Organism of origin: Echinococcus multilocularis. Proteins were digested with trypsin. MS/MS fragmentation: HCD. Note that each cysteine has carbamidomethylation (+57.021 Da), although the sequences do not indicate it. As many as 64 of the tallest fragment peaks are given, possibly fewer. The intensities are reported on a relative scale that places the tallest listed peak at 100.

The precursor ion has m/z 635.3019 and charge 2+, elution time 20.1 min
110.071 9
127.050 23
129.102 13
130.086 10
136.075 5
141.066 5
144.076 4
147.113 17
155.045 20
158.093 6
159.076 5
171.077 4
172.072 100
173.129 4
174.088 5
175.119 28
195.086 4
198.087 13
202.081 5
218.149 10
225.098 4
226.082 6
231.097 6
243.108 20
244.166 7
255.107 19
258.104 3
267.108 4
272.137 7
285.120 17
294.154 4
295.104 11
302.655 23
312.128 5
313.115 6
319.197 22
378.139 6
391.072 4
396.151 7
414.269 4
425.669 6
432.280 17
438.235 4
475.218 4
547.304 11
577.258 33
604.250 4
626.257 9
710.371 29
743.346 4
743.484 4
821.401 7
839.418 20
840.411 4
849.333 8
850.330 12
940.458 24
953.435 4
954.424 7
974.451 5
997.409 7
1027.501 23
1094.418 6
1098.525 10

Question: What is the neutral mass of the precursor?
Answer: The calculation (m/z − 1.00728) × 2 returns 1268.589 Da.

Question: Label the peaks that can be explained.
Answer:
- 147.11: y1 +K
- 218.15: y2 +A
- 319.20: y3 +T
- 432.28: y4 +L
- 547.30: y5 +D
- 710.37: y6 +Y
- 839.42: y7 +E
- 940.46: y8 +T
- 1027.50: y9 +S
- 1098.53: y10 +A
- 172.07: b2 +GN
- 243.11: b3 +A
- 129.10: y1-H2O
- 130.09: y1-NH3
- 414.27: y4-H2O
- 821.40: y7-H2O
- 155.05: b2-NH3
- 225.10: b3-H2O
- 226.08: b3-NH3
- 312.13: b4-H2O
- 313.12: b4-NH3
- 144.08: a2
- 141.07: int(AS-H2O)
- 159.08: int(AS)
- 231.10: int(TE)
- 136.08: imm. Y

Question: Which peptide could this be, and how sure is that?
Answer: GNASTEYDLTAK
How sure: firm, 99%

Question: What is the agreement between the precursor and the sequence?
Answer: m/z calculated: 635.3015. Resulting error: +0.6 ppm.

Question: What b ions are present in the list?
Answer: b2 and b3.

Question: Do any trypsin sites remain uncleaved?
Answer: No.